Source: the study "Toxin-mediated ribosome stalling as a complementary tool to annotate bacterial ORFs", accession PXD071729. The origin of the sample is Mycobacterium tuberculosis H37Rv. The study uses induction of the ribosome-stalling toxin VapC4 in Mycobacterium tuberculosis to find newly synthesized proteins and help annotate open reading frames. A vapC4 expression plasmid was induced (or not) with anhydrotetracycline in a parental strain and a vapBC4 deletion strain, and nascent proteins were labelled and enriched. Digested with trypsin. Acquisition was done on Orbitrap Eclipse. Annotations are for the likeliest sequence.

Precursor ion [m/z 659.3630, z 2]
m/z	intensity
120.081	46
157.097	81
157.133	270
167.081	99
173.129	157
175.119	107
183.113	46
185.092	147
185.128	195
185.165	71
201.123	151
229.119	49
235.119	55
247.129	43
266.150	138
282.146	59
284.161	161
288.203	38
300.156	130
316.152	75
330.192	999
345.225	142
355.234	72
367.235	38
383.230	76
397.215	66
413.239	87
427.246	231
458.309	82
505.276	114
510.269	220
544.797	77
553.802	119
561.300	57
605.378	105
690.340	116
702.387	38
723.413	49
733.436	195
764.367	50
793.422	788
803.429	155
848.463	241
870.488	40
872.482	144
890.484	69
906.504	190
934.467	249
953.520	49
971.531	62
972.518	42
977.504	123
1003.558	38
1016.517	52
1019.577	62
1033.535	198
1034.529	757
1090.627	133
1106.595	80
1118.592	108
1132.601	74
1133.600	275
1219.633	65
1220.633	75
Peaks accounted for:
175.119 → y1
288.203 → y2
458.309 → y4
605.378 → y5
733.436 → y7
848.463 → y8
977.504 → y9
1034.529 → y10
1133.600 → y11
185.128 → b2
1016.517 → y10-18
157.133 → a2
120.081 → Imm-F
Ranking:
1. ALVGEDGAFGLLR 99%
Calculated monoisotopic mass: 1316.7089 Da
Precursor error: +2.0 ppm
Cleavages seen: 9 of 12
Protein: Uncharacterized protein Rv2212 (Rv2212, P9WMU7)
Taxon: Mycobacterium tuberculosis